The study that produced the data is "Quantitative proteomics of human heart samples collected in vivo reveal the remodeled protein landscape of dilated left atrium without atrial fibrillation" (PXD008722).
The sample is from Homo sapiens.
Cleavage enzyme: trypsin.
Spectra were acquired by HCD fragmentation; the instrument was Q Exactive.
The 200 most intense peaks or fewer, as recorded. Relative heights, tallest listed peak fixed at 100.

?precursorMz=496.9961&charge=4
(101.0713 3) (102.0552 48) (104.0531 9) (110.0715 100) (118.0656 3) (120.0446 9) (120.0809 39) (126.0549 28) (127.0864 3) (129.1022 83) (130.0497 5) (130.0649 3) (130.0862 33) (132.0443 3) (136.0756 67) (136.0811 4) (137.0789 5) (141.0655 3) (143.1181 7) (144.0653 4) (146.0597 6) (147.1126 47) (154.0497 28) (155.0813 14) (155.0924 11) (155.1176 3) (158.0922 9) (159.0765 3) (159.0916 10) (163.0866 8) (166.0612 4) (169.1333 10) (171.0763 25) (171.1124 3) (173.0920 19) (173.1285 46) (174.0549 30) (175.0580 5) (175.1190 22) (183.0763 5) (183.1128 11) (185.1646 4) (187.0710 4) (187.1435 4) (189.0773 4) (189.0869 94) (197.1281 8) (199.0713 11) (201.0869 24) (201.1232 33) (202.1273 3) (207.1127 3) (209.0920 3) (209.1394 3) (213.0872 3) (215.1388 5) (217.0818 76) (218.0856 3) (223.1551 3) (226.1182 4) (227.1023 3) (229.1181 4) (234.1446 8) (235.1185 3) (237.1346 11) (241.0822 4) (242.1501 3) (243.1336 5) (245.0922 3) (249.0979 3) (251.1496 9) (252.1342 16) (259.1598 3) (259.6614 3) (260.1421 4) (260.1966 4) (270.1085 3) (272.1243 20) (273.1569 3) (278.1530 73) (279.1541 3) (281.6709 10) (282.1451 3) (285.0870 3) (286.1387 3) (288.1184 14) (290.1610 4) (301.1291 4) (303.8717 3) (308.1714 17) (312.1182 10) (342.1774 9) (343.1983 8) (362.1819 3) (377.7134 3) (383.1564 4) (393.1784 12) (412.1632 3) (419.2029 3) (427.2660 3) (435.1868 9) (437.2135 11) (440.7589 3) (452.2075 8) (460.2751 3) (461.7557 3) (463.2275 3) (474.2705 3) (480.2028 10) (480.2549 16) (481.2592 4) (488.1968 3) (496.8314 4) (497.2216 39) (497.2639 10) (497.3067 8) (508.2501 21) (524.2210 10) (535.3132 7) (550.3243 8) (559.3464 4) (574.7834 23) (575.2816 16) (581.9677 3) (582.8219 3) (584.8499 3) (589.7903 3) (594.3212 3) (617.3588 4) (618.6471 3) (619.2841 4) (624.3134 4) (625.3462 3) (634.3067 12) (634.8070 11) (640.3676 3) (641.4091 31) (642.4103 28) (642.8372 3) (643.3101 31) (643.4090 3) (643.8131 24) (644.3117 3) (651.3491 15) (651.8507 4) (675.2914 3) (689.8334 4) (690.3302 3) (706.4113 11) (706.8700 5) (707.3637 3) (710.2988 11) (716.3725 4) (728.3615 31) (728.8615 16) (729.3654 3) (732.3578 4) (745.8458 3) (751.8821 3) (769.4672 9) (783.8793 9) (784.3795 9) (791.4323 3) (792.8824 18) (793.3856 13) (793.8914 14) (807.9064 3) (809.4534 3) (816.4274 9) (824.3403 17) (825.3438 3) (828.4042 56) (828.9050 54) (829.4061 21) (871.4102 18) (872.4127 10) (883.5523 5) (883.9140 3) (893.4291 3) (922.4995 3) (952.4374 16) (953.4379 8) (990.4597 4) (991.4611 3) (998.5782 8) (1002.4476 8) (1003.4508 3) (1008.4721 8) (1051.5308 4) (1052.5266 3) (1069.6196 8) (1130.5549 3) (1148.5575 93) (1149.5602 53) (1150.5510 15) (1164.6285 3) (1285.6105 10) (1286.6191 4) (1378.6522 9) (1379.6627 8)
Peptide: ISEAEAVHPVKNWMDMK - 0.99
Theoretical neutral mass: 1983.9547 Da
Error: +0.3 ppm
Intensity explained: 48%
Bond coverage: 13 of 16
From protein: Malonyl-CoA decarboxylase, mitochondrial (MLYCD, O95822)
Species: Homo sapiens
Precursor neutral mass: 1983.955 Da
Peak labels:
102.0552	immonium E
104.0531	immonium M
110.0715	immonium H
129.1022	y1-H2O
130.0862	y1-NH3
147.1126	y1
159.0916	immonium W
173.1285	a2
183.1128	b2-H2O
201.1232	b2
202.1273	b2 isotope
260.1421	y2-H2O
270.1085	internal-SEA-H2O
272.1243	internal-AEA
278.1530	y2
279.1541	y2 isotope
288.1184	internal-SEA
308.1714	internal-AVH
393.1784	y3
419.2029	b8^2
437.2135	internal-EAVH
524.2210	y4
574.7834	y9^2
575.2816	y9^2 isotope
625.3462	internal-PVKNW
634.3067	y10-H2O^2
634.8070	y10-H2O^2 isotope
643.3101	y10^2
643.8131	y10^2 isotope
644.3117	y10^2 2nd isotope
710.2988	y5
728.3615	y12^2
728.8615	y12^2 isotope
729.3654	y12^2 2nd isotope
783.8793	y13-H2O^2
784.3795	y13-NH3^2
792.8824	y13^2
793.3856	y13^2 isotope
793.8914	y13^2 2nd isotope
824.3403	y6
825.3438	y6 isotope
828.4042	y14^2
828.9050	y14^2 isotope
829.4061	y14^2 2nd isotope
883.9140	y15-H2O^2
952.4374	y7
953.4379	y7 isotope
1130.5549	y9-H2O
1148.5575	y9
1149.5602	y9 isotope
1285.6105	y10
1286.6191	y10 isotope